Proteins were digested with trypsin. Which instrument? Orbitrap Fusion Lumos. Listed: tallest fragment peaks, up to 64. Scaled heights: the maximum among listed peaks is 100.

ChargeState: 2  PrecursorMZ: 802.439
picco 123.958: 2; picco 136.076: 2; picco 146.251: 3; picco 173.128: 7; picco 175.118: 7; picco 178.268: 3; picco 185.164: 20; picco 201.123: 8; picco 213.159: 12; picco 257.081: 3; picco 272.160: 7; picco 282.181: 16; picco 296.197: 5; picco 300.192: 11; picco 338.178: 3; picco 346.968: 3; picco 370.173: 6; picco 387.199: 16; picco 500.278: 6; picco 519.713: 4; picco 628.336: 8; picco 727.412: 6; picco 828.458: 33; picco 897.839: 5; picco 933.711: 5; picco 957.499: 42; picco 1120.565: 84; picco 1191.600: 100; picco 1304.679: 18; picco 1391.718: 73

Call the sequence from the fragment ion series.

For the precursor at m/z 802.439 in charge state 2+, the neutral mass is 1602.863 Da.

In the y series, reading runs from the C-terminus and begins at water plus a proton (19.018):
y1 175.118: +156.100 = R
y3 387.199: +212.081 = a gap (could be D + P, in either order)
y4 500.278: +113.079 = L/I
y5 628.336: +128.058 = Q
y6 727.412: +99.076 = V
y7 828.458: +101.046 = T
y8 957.499: +129.041 = E
y9 1120.565: +163.066 = Y
y10 1191.600: +71.035 = A
y11 1304.679: +113.079 = L/I
y12 1391.718: +87.039 = S
Taking the last y ion from MH+ leaves 212.15 = a gap (could be L/I + V, in either order)

b ladder from the N-terminus, baseline proton = 1.007:
b2 213.159: +212.152 = a gap (could be L/I + V, in either order)
b3 300.192: +87.033 = S

Result: <212.152>SLAYETVQL<212.081>R, incomplete where a mass is shown. Any L could be I.

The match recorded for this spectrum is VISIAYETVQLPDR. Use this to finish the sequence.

212.152: VI, 212.152 by calculation
212.081: PD, 212.080 by calculation
Peptide mass: 1602.862 Da (calculated).

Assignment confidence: 99%
Identified fragments: 175.118 (y1), 387.199 (y3), 500.278 (y4), 628.336 (y5), 727.412 (y6), 828.458 (y7), 957.499 (y8), 1120.565 (y9), 1191.600 (y10), 1304.679 (y11), 1391.718 (y12), 213.159 (b2), 300.192 (b3), 370.173 (y3-NH3), 282.181 (b3-H2O), 185.164 (a2), 173.128 (internal-IS-CO), 201.123 (internal-IS), 272.160 (internal-SIA), 136.076 (Imm-Y)